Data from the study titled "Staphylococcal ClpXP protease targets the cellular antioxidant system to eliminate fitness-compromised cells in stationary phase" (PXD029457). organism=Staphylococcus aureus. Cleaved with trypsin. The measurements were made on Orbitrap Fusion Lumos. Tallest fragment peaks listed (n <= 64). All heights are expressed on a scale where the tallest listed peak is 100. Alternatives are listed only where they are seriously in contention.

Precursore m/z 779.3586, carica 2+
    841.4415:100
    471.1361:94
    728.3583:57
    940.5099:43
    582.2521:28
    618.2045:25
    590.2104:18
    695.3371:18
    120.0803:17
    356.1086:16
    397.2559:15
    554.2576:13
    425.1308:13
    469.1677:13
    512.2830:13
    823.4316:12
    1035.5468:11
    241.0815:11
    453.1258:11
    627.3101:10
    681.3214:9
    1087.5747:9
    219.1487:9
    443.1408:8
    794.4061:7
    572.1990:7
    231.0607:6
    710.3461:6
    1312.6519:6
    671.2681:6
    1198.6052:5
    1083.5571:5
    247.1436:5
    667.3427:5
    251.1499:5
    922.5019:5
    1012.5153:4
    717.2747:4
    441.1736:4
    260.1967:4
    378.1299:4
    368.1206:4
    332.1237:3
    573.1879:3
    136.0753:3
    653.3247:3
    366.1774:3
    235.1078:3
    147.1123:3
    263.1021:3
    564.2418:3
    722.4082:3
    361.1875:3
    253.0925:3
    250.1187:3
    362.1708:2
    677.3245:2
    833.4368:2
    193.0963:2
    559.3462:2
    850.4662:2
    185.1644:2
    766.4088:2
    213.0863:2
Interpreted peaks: 120.0803 is imm. F | 147.1123 is y1+ | 213.0863 is a2+ | 219.1487 is internal FV-CO | 231.0607 is internal DD | 235.1078 is internal DF-CO | 241.0815 is b2+ | 247.1436 is internal FV | 251.1499 is internal HI | 253.0925 is internal DH | 260.1967 is y2+ | 263.1021 is internal DF | 356.1086 is b3+ | 362.1708 is internal DFV | 366.1774 is internal DHI | 368.1206 is internal DDH | 378.1299 is internal DDF | 397.2559 is y3+ | 443.1408 is a4+ | 453.1258 is b4-H2O+ | 469.1677 is internal TDDH | 471.1361 is b4+ | 512.2830 is y4+ | 590.2104 is a5+ | 618.2045 is b5+ | 627.3101 is y5+ | 710.3461 is y6-H2O+ | 717.2747 is b6+ | 728.3583 is y6+ | 823.4316 is y7-H2O+ | 841.4415 is y7+ | 922.5019 is y8-H2O+ | 940.5099 is y8+ | 1087.5747 is y9+
Sequence: [-17.0265]-QEDDFVITDDHIK
Posterior probability: 0.99
Mods: cyclisation to pyroglutamate on the N-terminus; Precursor mass error: +2.0 ppm; Cleavages seen: 11 of 12; From protein: Aconitate hydratase A (acnA, P63433); Protein positions: 53-65; Organism: Staphylococcus aureus; Precursor neutral mass: 1556.703 Da; Residues whose order the peaks leave open: Q1-E2